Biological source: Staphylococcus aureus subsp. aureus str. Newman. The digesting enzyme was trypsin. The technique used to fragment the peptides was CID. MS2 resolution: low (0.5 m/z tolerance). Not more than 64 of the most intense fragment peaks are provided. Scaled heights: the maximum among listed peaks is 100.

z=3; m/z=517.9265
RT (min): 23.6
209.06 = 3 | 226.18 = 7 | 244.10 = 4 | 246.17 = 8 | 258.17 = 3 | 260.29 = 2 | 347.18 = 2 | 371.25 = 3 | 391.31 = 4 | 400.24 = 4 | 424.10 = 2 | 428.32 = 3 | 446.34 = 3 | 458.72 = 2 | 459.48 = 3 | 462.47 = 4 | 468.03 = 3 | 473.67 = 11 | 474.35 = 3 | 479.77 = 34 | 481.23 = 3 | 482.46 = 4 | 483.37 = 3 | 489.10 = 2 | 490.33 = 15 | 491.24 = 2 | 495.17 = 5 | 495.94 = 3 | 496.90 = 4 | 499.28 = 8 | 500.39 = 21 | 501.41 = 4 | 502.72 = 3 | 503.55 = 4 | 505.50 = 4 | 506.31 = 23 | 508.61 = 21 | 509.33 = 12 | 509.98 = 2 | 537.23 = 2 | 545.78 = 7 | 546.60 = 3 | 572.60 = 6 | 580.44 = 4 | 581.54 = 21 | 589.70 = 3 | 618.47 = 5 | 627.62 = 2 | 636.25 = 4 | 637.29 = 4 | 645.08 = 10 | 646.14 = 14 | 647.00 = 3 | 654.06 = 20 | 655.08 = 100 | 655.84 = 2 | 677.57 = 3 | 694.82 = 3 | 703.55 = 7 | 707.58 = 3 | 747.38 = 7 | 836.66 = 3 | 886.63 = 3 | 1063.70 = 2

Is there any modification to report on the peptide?
The answer is no.

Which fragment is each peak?
  244.10 b2
  246.17 y2
  391.31 b3
  473.67 y12-H2O+++
  479.77 y12+++
  545.78 y9++
  581.54 y10++
  618.47 y5
  645.08 b11-H2O++
  646.14 y11-H2O++ or y11-NH3++
  654.06 b11++
  655.08 y11++
  747.38 y6

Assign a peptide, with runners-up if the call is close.
DKFATNKENEEVK 99%

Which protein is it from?
Signal recognition particle receptor FtsY (ftsY, A0A0H3KG31), residues 9 to 21.

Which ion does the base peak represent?
At m/z 655.08: y11++, corresponding to the last 11 residues (FATNKENEEVK), charge 2+.

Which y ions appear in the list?
y2, y5, y6, y9, y10, y11 and y12.

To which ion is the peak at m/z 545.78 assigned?
m/z 545.78, ion y9++, the last 9 residues (TNKENEEVK), charge 2+.